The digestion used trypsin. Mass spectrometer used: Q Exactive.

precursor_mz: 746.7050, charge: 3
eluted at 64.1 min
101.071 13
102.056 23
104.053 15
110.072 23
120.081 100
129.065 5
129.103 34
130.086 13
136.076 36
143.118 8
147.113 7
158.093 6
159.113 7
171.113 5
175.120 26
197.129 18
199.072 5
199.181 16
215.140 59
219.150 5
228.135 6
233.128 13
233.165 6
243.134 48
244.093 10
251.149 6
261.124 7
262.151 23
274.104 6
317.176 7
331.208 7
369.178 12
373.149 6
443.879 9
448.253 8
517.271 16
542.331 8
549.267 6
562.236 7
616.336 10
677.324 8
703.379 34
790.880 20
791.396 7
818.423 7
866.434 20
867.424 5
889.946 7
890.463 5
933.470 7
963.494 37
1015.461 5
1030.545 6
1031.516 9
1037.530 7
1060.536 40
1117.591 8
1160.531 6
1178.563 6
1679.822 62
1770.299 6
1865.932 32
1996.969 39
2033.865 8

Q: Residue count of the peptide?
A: Its length is 19 residues.

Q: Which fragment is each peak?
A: y1 +R 175.120, y3 +VG 331.208, y5 +GE 517.271, y6 +V 616.336, y7 +S 703.379, y8 +Y 866.434, y9 +P 963.494, y10 +P 1060.536, b2 +EN 244.093, b9 1178.563, b15^2 889.946, y1-NH3 158.093, b3-H2O 373.149, b6-NH3^2 369.178, b9-H2O 1160.531, a1 102.056, int PY-CO 233.128, int LH 251.149, int PY 261.124, immonium H 110.072, immonium F 120.081, immonium Y 136.076

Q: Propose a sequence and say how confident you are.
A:
1. ENFILHYNFPPYSVGEVGR, probability 99%

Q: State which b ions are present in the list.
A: b2, b9 and b15.

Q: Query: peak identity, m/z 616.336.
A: Ion: y6. m/z: 616.336. Corresponds to the last 6 residues (VGEVGR), charge 1+.

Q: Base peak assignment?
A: m/z 120.081 = immonium F; the immonium ion of phenylalanine.